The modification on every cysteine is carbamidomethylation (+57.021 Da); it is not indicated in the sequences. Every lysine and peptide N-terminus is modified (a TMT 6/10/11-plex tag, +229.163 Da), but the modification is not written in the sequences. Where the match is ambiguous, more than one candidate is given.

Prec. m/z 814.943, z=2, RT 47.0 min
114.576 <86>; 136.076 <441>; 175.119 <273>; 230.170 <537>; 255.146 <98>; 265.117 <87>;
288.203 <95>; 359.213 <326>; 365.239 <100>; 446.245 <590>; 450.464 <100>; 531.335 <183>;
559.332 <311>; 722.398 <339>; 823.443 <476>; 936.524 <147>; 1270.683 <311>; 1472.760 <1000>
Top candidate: ESIYTIQYNIR
Probability correct: 99%
Elemental formula: C71[13C]4H118N17[15N]O22
Matched intensity: 75%
Backbone bonds with an ion: 8 of 10
Neutral mass: 1627.871 Da
Residues the ladder does not order: Q7-N9
Peaks accounted for:
446.245	b2
230.170	cleaved tag
823.443	b5
136.076	imm(Y)
722.398	b4
359.213	b1
559.332	b3
1270.683	y10
175.119	y1
531.335	a3
936.524	b6
288.203	y2
265.117	int. YT

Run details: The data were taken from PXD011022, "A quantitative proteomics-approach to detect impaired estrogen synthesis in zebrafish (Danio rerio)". The analysed material came from Danio rerio. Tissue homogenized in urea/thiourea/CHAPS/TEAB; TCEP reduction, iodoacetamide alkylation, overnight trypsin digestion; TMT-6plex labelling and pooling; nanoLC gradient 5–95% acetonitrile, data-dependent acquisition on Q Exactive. Protease for the digest: trypsin. MS instrument: Q Exactive.